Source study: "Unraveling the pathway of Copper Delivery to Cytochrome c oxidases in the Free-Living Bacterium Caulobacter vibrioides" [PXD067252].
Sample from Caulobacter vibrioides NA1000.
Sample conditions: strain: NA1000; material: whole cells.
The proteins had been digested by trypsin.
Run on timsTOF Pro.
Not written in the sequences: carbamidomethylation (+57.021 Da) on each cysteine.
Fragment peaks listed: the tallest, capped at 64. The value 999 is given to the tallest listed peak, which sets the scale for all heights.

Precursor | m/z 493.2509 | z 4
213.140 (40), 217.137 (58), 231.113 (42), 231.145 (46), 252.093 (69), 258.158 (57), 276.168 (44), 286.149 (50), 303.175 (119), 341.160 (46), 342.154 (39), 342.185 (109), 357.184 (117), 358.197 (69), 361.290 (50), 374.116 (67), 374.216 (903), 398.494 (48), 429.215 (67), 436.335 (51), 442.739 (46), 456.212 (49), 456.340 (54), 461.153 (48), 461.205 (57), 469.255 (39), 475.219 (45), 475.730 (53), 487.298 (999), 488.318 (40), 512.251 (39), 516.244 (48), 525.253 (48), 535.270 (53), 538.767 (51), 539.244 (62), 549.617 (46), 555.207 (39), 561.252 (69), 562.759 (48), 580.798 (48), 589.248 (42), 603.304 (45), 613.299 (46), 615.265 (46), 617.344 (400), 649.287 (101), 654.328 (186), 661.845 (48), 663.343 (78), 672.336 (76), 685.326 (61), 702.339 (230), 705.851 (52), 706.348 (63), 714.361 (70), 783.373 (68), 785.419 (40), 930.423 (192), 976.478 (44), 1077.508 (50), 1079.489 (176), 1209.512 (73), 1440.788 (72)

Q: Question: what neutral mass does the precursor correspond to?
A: It comes to 1968.974 Da, via (m/z − 1.00728) × 4.

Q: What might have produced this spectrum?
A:
#1 KFPMLSKDEEFMLAQR (firm)

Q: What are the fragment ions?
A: 258.158 b2-H2O, 276.168 b2, 286.149 y2-NH3, 303.175 y2, 342.185 int. PML, 357.184 y3-NH3, 374.116 int. DEE, 374.216 y3, 429.215 int. PMLS, 487.298 y4, 512.251 y8^2, 538.767 b9^2, 561.252 y9-NH3^2, 603.304 b10^2, 617.344 b5, 672.336 int. PMLSKD

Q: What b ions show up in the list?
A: b2, b5, b9 and b10.

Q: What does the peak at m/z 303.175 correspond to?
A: At m/z 303.175: y2, corresponding to the last 2 residues (QR), charge 1+.

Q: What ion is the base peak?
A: The ion y4 gives the peak at m/z 487.298; it corresponds to the last 4 residues (LAQR), charge 1+.